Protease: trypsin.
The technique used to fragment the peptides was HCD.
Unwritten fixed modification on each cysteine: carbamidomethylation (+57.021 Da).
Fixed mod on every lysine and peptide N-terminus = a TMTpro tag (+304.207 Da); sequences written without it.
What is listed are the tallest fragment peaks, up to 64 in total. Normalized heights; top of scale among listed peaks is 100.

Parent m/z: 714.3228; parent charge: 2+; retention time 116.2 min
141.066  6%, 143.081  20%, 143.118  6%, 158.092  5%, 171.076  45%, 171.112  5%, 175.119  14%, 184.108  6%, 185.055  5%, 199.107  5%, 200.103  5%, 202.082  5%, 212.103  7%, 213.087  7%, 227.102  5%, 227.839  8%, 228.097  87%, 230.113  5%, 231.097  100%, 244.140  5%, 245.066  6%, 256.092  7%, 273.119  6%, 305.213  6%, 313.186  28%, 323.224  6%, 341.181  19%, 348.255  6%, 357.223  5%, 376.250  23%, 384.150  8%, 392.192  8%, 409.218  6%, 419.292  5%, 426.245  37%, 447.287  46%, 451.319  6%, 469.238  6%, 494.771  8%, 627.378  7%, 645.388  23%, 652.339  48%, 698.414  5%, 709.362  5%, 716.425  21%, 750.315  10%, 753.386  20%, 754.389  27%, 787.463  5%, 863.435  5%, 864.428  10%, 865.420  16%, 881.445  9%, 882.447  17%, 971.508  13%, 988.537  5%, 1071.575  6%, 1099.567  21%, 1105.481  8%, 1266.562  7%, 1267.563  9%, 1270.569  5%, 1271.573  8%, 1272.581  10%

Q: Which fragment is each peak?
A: 231.097 [y2]; 447.287 [b2]; 645.388 [b4]; 376.250 [b1]; 1099.567 [b9-H3PO4]; 716.425 [b5]; 341.181 [internal APTA]; 971.508 [b8-H3PO4]; 213.087 [y2-H2O]; 627.378 [b4-H2O]; 348.255 [a1]; 305.213 [intact tag]; 787.463 [b6]; 419.292 [a2]; 698.414 [b5-H2O]

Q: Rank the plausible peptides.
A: AAPTAAS(+79.97)DQPD [99%]

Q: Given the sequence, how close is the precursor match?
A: m/z (calc) = 714.3224; error = +0.6 ppm.